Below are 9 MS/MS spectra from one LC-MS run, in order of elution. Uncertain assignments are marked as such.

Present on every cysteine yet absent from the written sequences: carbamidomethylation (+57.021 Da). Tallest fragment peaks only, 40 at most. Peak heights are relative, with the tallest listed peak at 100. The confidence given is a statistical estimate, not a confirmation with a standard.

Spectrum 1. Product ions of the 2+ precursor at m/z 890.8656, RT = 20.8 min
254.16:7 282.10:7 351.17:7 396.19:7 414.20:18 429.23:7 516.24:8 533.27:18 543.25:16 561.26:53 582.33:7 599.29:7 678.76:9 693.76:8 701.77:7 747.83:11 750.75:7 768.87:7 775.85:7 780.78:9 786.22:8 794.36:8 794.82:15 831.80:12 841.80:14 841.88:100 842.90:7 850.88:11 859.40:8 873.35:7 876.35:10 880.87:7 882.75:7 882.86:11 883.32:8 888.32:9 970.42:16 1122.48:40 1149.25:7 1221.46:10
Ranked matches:
#1 PGSTAFPS[+79.9663]QDGETGGHR - toss-up
#2 PGSTAFPSQDGET[+79.9663]GGHR - long shot
Identified fragments for the first candidate: 841.88 is prec-H3PO4++, 561.26 is b6, 1122.48 is y11-H3PO4, 533.27 is a6, 414.20 is b5, 543.25 is b6-H2O, 970.42 is b10-H3PO4, 794.82 is b16-H2O++, 396.19 is b5-H2O

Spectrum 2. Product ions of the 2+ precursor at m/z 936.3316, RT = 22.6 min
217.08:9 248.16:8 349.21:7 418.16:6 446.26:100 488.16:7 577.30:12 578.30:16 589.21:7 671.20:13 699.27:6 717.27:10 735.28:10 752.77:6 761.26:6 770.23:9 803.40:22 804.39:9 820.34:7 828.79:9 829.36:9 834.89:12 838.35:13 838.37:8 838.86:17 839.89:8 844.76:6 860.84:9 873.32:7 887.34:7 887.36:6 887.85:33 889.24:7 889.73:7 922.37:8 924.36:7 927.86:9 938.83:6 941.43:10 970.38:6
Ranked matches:
#1 SEN[+0.9840]SS[+79.9663]TQSS[+79.9663]PEMPTTK - likely
#2 SENSS[+79.9663]TQ[+0.9840]SS[+79.9663]PEMPTTK - long shot
Identified fragments for the first candidate: 446.26 is y4, 803.40 is y7, 577.30 is y5, 717.27 is b7-H3PO4, 217.08 is b2, 248.16 is y2, 488.16 is b5-H3PO4, 887.34 is prec-H3PO4++, 589.21 is b6-H3PO4, 349.21 is y3, 970.38 is y8

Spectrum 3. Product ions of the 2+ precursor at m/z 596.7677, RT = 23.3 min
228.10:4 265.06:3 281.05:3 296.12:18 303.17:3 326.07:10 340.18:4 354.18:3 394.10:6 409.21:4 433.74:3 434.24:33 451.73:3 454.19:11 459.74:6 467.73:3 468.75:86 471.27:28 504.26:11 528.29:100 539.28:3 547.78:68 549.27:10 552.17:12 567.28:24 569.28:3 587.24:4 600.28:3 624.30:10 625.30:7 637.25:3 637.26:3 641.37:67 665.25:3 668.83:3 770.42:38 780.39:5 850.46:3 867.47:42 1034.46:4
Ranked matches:
#1 SAS[+79.9663]PELGPAQR - near certain
Chemical formula: C46H78N15O20P
Order not fixed by the main ion series: S1-A2, P8-A9, Q10-R11
Identified fragments: 528.29 is y5, 468.75 is y9-H3PO4++, 547.78 is prec-H3PO4++, 641.37 is y6, 867.47 is y8, 770.42 is y7, 434.24 is y8++, 471.27 is y4, 567.28 is b6-H3PO4, 552.17 is b5, 504.26 is y10-H3PO4++, 454.19 is b5-H3PO4, 624.30 is b7-H3PO4, 326.07 is b3, 394.10 is S[+79.9663]PE internal, 228.10 is b3-H3PO4, 1034.46 is y9, 303.17 is y2, 265.06 is S[+79.9663]P internal, 665.25 is b6, 354.18 is GPAQ internal

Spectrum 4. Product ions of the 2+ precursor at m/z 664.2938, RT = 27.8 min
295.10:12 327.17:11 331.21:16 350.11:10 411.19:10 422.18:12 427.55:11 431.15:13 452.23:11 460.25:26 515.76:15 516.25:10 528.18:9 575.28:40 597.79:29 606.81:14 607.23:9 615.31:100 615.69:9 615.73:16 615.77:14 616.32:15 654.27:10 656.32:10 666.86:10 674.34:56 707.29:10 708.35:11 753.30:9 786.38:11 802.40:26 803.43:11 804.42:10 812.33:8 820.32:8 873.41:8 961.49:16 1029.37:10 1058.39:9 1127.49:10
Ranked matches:
#1 SLS[+79.9663]GTQVDEGVR - toss-up
#2 S[+79.9663]LSGTQVDEGVR - toss-up
Identified fragments for the first candidate: 615.31 is prec-H3PO4++, 674.34 is y6, 575.28 is y5, 460.25 is y4, 802.40 is y7, 331.21 is y3, 327.17 is b4-H3PO4, 452.23 is y8++, 1127.49 is y10, 656.32 is y6-H2O, 350.11 is b3-H2O, 753.30 is b7

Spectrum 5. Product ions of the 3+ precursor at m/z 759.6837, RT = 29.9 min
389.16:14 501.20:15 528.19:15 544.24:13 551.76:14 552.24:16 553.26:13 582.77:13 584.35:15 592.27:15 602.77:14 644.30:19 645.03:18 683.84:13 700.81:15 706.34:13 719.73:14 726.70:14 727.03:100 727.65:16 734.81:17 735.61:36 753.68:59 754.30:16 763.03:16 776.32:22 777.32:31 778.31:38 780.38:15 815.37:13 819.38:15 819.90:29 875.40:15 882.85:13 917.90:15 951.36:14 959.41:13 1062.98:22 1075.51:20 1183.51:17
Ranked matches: not identified

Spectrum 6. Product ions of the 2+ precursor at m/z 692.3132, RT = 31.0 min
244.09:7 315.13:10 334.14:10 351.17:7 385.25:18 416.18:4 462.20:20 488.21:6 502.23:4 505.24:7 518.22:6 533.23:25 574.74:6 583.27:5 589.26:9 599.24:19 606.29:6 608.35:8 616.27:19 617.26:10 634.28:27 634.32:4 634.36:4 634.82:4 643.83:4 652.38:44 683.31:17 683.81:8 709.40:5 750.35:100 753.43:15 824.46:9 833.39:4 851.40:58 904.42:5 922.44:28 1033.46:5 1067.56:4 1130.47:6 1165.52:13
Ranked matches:
#1 FADQATPTS[+79.9663]PIR - very likely
#2 FADQATPT[+79.9663]SPIR - long shot
Chemical formula: C57H91N16O22P
Order not fixed by the main ion series: F1-A2, P7-S9, P10-R12
Identified fragments for the first candidate: 750.35 is y6, 851.40 is y7, 652.38 is y6-H3PO4, 922.44 is y8, 634.28 is b6, 533.23 is b5, 462.20 is b4, 616.27 is b6-H2O, 385.25 is y3, 683.31 is prec-H2O++, 753.43 is y7-H3PO4, 1165.52 is y10, 334.14 is b3, 617.26 is b6-NH3, 824.46 is y8-H3PO4, 683.81 is prec-NH3++, 505.24 is a5, 244.09 is DQ internal, 574.74 is y10-NH3++, 606.29 is a6, 583.27 is y10++, 904.42 is y8-H2O, 1033.46 is y9-NH3, 833.39 is y7-H2O, 1067.56 is y10-H3PO4, 416.18 is DQAT internal

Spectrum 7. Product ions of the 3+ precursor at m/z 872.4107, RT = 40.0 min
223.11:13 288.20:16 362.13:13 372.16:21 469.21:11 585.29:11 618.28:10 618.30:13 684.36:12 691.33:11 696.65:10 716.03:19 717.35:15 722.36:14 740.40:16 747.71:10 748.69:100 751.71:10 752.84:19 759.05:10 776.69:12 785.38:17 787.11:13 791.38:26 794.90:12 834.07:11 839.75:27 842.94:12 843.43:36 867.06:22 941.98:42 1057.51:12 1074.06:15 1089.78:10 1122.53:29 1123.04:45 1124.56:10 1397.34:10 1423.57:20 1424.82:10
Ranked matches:
#1 WGQPPS[+79.9663]PTPVPRPPDADPNTPSPK - likely
Identified fragments: 748.69 is y21+++, 1123.04 is y21++ M+1, 941.98 is y18++, 1122.53 is y21++, 839.75 is prec-H3PO4+++, 791.38 is y22+++, 372.16 is b3, 740.40 is y7, 618.30 is y12++, 842.94 is y16++, 469.21 is b4

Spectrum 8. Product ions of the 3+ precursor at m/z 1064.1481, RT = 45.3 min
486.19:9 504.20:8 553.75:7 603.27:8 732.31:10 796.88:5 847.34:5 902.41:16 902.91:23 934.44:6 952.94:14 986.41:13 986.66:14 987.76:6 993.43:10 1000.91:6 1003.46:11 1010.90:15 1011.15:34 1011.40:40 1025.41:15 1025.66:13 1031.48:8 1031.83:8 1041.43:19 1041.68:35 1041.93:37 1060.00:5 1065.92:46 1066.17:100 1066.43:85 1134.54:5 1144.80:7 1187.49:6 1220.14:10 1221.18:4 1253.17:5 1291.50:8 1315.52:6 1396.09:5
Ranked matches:
#1 LVTS[+79.9663]NSDQFLTTPDGDEKDITQDNSELK - long shot
#2 LVTSNS[+79.9663]DQFLTTPDGDEKDITQDNSELK - long shot
#3 LVT[+79.9663]SNSDQFLTTPDGDEKDITQDNSELK - long shot
Identified fragments for the first candidate: 902.91 is y16++ M+1, 902.41 is y16++, 952.94 is y17++, 1003.46 is y18++, 993.43 is y26+++, 1031.48 is prec-H3PO4+++, 934.44 is y8, 1060.00 is y19++

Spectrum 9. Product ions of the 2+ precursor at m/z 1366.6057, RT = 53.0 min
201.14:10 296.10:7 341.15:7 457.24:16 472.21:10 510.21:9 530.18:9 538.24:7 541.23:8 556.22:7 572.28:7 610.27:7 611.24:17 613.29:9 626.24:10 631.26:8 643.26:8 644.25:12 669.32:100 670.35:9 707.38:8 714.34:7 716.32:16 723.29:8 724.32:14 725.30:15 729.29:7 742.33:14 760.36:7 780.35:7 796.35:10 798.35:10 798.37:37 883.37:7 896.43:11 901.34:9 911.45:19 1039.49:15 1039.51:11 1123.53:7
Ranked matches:
#1 IEGGN[+0.9840]GNVAT[+79.9663]QQNSLEQLEPDYFK - likely
#2 IEGGNGN[+0.9840]VAT[+79.9663]QQNSLEQLEPDYFK - long shot
Identified fragments for the first candidate: 669.32 is y5, 798.37 is y6, 911.45 is y7, 457.24 is y3, 725.30 is b8-NH3, 742.33 is b8, 724.32 is b8-H2O, 1039.51 is y8, 796.35 is b9-NH3, 626.24 is b7-NH3, 643.26 is b7, 572.28 is y4, 780.35 is y6-H2O, 714.34 is a8

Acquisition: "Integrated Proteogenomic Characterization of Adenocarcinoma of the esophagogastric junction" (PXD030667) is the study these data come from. Species of origin: Homo sapiens. Proteogenomic study of adenocarcinoma of the esophagogastric junction (AEG), profiling the proteome and phosphoproteome of tumor tissues and paired normal adjacent tissues from 103 untreated patients. Tumor versus normal differences and proteomic subtypes of tumors were examined. Protein digestion was performed with trypsin. Analysis was carried out on autoflex.